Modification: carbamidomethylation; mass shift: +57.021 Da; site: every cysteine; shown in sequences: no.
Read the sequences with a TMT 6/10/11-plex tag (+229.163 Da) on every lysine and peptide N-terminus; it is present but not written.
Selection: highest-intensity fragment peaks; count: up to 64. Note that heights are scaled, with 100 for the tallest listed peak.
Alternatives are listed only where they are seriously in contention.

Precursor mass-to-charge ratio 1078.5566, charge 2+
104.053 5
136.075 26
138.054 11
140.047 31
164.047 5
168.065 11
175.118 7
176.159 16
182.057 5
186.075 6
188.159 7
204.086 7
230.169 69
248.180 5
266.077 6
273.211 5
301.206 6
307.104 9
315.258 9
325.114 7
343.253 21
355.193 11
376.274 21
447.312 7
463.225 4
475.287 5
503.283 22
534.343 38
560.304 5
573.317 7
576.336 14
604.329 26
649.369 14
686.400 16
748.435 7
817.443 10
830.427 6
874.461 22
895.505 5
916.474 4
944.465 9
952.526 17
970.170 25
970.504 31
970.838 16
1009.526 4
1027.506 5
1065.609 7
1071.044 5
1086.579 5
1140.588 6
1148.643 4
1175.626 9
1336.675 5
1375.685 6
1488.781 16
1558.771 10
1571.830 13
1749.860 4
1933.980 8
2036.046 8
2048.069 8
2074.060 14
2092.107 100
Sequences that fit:
1. LCTPENM[Oxidation]IGFVDSAK, 0.99
PTMs: oxidation on M7
Matched intensity: 41%
Backbone bonds with an ion: 13 of 14
From protein: Vesicle-fusing ATPase (NEMVEDRAFT_v1g171134, A7SJ74)
Residues: 566-580
Organism: Nematostella vectensis
Observed mass: 2155.099 Da
Peak labels:
* 230.169 = cleaved tag
* 534.343 = y3
* 604.329 = b3
* 503.283 = b2
* 376.274 = y1
* 343.253 = b1
* 952.526 = y7
* 1488.781 = y12-CH4SO
* 649.369 = y4
* 576.336 = a3
* 1558.771 = b12-CH4SO
* 315.258 = a1
* 944.465 = b6
* 748.435 = y5
* 447.312 = y2
* 1065.609 = y8
* 830.427 = b5
* 1140.588 = b8-CH4SO
* 104.053 = imm. M
* 895.505 = y6
* 1027.506 = b7-CH4SO
* 475.287 = a2
* 1148.643 = y9-CH4SO
* 1749.860 = y14-CH4SO
* 916.474 = a6

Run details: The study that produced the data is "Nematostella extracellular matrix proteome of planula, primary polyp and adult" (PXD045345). The origin of the sample is Nematostella vectensis. Conditions of this sample: material: decellularized mesoglea (extracellular matrix). The proteins had been digested by trypsin. Run on Q Exactive.